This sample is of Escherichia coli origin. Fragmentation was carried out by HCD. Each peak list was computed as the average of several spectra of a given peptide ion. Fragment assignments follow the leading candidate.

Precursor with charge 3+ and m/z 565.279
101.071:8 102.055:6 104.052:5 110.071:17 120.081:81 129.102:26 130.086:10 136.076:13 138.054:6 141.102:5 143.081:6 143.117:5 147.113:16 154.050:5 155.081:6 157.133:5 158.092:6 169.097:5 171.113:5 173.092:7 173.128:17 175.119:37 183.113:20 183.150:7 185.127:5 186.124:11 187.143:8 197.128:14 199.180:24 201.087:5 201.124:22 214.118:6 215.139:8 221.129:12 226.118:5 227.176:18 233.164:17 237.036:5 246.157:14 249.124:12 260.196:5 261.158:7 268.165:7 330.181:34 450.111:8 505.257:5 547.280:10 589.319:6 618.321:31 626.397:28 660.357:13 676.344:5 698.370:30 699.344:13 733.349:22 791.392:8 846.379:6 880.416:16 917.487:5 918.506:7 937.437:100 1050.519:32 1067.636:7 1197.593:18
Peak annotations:
imm E 102.055
imm M 104.052
imm F 120.081
y1-NH3 158.092
y1 175.119
y2 246.157
PLG internal 268.165
y5 547.280
y6 618.321
y7 733.349
y8 880.416
y9 937.437
y10 1050.519
Candidate peptides:
* M[Oxidation]NVVSPLGFDAATEAR: 95%
Modifications: oxidation on M1
Molecular formula: C72H116N20O25S
Monoisotopic mass: 1692.8141 Da